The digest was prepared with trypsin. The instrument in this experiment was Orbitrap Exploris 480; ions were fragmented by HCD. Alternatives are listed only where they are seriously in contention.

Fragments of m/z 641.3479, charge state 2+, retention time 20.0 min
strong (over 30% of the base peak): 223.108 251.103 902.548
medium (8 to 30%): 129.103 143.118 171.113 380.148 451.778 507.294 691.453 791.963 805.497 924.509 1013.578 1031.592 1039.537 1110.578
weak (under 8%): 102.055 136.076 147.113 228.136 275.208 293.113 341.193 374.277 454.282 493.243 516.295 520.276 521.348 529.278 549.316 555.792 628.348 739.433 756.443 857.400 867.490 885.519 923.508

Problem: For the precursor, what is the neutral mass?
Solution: Neutral mass: 1280.681 Da; formula: (m/z − 1.00728) × 2.

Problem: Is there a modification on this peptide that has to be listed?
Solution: Nope.

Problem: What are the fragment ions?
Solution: 147.113 (y1 +K); 275.208 (y2 +K); 374.277 (y3 +V); 521.348 (y4 +F); 691.453 (y6 +GL); 805.497 (y7 +N); 902.548 (y8 +P); 451.778 (y8^2); 1031.592 (y9 +E); 516.295 (y9^2); 251.103 (b2 +SY); 380.148 (b3 +E); 129.103 (y1-H2O); 885.519 (y8-NH3); 1013.578 (y9-H2O); 507.294 (y9-H2O^2); 223.108 (a2); 143.118 (internal GL-CO); 171.113 (internal GL); 293.113 (internal YE); 529.278 (internal PNGLF); 628.348 (internal PNGLFV); 102.055 (imm(E)); 136.076 (imm(Y))

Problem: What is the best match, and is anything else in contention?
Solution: SYEPNGLFVKK, probability 0.99

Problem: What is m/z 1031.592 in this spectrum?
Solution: m/z 1031.592 corresponds to y9, i.e. the last 9 residues (EPNGLFVKK), charge 1+.

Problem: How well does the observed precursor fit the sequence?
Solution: A theoretical m/z of 641.3455 puts the error at +3.7 ppm.

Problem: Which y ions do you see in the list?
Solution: y1, y2, y3, y4, y6, y7, y8 and y9.